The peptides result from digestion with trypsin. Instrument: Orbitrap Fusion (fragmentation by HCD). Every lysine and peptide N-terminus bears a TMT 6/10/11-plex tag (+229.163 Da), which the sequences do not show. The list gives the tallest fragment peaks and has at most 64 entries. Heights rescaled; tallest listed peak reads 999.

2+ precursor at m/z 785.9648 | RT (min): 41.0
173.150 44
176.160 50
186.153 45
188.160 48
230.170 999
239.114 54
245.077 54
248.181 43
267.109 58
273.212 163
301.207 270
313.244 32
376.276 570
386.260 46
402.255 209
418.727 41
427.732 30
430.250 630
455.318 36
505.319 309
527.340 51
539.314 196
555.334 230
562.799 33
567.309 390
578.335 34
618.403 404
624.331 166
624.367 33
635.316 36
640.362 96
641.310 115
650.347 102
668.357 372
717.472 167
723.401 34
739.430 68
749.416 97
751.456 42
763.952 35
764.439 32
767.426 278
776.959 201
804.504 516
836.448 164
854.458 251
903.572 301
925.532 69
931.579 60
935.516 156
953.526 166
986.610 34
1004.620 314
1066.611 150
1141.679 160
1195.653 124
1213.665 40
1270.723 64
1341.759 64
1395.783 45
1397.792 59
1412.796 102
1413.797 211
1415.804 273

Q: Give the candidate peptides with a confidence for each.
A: AEHTVSVLEK (99%)

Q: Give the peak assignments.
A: 376.276 is y(1) | 505.319 is y(2) | 618.403 is y(3) | 717.472 is y(4) | 804.504 is y(5) | 903.572 is y(6) | 1004.620 is y(7) | 1141.679 is y(8) | 1270.723 is y(9) | 301.207 is b(1) | 430.250 is b(2) | 567.309 is b(3) | 668.357 is b(4) | 767.426 is b(5) | 854.458 is b(6) | 427.732 is b(6)++ | 953.526 is b(7) | 1066.611 is b(8) | 1195.653 is b(9) | 986.610 is y(7)-H2O | 650.347 is b(4)-H2O | 749.416 is b(5)-H2O | 836.448 is b(6)-H2O | 418.727 is b(6)-H2O++ | 935.516 is b(7)-H2O | 273.212 is a(1) | 402.255 is a(2) | 539.314 is a(3) | 640.362 is a(4) | 739.430 is a(5) | 925.532 is a(7) | 776.959 is precursor-H2O++ | 239.114 is HT internal | 267.109 is EH internal | 230.170 is tag ion

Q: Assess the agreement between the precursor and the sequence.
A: We calculate m/z 785.9639, so the error is +1.2 ppm.